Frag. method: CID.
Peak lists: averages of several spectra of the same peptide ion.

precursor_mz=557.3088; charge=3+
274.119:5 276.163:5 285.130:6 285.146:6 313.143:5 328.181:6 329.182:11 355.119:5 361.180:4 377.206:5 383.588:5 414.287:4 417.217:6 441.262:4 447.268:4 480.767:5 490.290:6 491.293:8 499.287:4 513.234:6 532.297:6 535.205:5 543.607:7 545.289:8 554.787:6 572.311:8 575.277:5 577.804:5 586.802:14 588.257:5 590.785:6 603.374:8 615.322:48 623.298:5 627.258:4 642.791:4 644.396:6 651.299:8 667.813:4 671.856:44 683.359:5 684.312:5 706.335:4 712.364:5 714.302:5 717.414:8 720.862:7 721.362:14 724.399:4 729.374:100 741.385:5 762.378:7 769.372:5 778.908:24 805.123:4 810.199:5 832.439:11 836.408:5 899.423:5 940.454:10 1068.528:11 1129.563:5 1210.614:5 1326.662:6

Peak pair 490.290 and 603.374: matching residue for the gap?
Gap: 113.084 | Match: leucine or isoleucine (L/I) | Residue mass: 113.084

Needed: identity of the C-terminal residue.
Arginine, R.

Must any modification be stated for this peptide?
No.

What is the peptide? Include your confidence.
* IVDLGPDKDNIITTR (prob. 0.99)

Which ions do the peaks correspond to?
276.163	y2
328.181	b3
377.206	y3
441.262	b4
480.767	y8(2+)
490.290	y4
577.804	y10-H2O(2+)
586.802	y10(2+)
603.374	y5
615.322	y11(2+)
671.856	y12(2+)
717.414	y6
720.862	y13-NH3(2+)
729.374	y13(2+)
778.908	y14(2+)
832.439	y7